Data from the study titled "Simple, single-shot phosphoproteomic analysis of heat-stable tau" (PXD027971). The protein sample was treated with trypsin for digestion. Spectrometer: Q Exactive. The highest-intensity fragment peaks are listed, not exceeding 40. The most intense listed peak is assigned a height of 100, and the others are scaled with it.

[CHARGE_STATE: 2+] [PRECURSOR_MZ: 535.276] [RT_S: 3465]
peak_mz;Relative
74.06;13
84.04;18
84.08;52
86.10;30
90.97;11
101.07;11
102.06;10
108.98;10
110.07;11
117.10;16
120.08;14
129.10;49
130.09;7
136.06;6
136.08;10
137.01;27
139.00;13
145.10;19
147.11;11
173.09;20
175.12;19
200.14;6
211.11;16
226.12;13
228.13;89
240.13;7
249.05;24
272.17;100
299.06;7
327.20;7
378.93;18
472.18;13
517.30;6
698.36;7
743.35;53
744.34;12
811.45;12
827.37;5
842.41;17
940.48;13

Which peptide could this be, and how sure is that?
VQVPMQDPR (prob. 99%)

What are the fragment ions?
y1 at 175.12 | y2 at 272.17 | y6 at 743.35 | y7 at 842.41 | b2 at 228.13 | b3 at 327.20 | b2-NH3 at 211.11 | a2 at 200.14 | internal PMQD at 472.18 | Imm-Q-NH3 at 84.04 | Imm-Q at 101.07

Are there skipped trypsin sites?
None present.

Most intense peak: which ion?
The ion y2 gives the peak at m/z 272.17; it corresponds to the last 2 residues (PR), charge 1+.

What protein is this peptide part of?
RRM domain-containing protein (EGK_20728, A0A8J8YSW5, Macaca mulatta), residues 315 to 323; number of other genes with the same peptide: 2.

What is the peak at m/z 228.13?
m/z 228.13 represents b2, namely the first 2 residues (VQ), charge 1+.